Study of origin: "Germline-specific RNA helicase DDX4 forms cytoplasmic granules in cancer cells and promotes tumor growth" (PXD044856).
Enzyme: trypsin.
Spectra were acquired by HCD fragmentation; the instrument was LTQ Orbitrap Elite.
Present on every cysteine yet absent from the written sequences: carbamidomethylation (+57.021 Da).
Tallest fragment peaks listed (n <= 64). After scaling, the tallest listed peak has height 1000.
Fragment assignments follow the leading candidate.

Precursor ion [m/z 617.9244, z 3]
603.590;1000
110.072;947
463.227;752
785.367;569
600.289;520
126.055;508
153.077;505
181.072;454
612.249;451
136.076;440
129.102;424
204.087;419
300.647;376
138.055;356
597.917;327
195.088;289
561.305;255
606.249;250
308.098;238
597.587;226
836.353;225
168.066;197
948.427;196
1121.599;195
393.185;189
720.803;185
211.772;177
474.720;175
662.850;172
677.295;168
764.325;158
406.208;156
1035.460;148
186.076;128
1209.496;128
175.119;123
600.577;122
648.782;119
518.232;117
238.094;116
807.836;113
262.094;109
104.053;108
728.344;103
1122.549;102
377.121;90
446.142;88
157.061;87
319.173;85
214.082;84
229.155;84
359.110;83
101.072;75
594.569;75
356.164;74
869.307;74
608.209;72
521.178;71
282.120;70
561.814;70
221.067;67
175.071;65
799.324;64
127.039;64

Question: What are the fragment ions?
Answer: 175.12 (y1 +R), 319.17 (y3 +GS), 406.21 (y4 +S), 463.23 (y5 +G), 600.29 (y6 +H), 300.65 (y6++), 728.34 (y7 +Q), 785.37 (y8 +G), 393.19 (y8++), 948.43 (y9 +Y), 474.72 (y9++), 1035.46 (y10 +S), 518.23 (y10++), 648.78 (y13++ +SSS), 677.30 (y14++ +G), 720.80 (y15++ +S), 764.33 (y16++ +S), 807.84 (y17++ +S), 836.35 (y18++ +G), 181.07 (b1 +[+43.0058]-H), 238.09 (b2 +G), 356.16 (y7-NH3++), 799.32 (y17-NH3++), 153.08 (a1), 612.25 (precursor-NH3+++), 157.06 (internal SS-H2O), 175.07 (internal SS), 195.09 (internal HG), 282.12 (internal HGS), 101.07 (imm Q), 110.07 (imm H), 136.08 (imm Y)

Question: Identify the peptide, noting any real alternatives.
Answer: [+43.0058]-HGSSSGSSSSYGQHGSGSR, probability 90%

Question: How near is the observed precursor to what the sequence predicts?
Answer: A theoretical m/z of 617.9249 puts the error at -0.8 ppm.

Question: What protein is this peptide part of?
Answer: Hornerin (HRNR, Q86YZ3), residues 973 to 991.